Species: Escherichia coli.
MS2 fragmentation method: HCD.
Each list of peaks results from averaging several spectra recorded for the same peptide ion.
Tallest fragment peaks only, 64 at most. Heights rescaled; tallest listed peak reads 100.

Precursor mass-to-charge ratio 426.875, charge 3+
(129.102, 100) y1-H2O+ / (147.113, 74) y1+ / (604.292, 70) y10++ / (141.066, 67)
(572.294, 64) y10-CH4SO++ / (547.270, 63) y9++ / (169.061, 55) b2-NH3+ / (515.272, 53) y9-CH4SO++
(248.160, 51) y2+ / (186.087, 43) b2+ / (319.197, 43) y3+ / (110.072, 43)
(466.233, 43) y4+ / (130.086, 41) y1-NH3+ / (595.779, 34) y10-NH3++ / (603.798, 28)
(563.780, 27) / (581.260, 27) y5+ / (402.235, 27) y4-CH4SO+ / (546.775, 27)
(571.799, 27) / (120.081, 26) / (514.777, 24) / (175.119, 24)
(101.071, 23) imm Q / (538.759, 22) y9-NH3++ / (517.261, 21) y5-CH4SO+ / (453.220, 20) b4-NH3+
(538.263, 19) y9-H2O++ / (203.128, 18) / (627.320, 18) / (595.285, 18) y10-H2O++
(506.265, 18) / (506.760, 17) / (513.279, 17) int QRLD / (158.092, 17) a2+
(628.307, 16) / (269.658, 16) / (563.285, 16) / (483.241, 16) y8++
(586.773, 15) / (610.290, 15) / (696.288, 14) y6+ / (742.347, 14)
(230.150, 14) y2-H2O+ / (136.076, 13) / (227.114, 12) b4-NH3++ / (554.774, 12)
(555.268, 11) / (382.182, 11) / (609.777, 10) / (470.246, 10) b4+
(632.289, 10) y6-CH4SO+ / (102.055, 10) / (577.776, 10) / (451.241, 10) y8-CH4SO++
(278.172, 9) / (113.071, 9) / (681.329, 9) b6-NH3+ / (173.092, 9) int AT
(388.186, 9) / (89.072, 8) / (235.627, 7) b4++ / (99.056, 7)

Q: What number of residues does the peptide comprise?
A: Length: 11 residues.

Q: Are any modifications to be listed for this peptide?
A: Yes, this peptide carries deamidation on N7 and oxidation on M8.

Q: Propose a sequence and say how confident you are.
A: ANQRLDN(deam)M(ox)ATK
Match confidence: 0.99

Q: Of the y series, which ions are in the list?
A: y1, y2, y3, y4, y5, y6, y8, y9 and y10.

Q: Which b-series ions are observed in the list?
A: b2 and b4.

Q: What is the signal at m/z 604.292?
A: That peak, m/z 604.292, is y10++: the last 10 residues (NQRLDNMATK), charge 2+.

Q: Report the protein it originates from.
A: Major outer membrane lipoprotein Lpp (lpp, P69776), residues 65 to 75.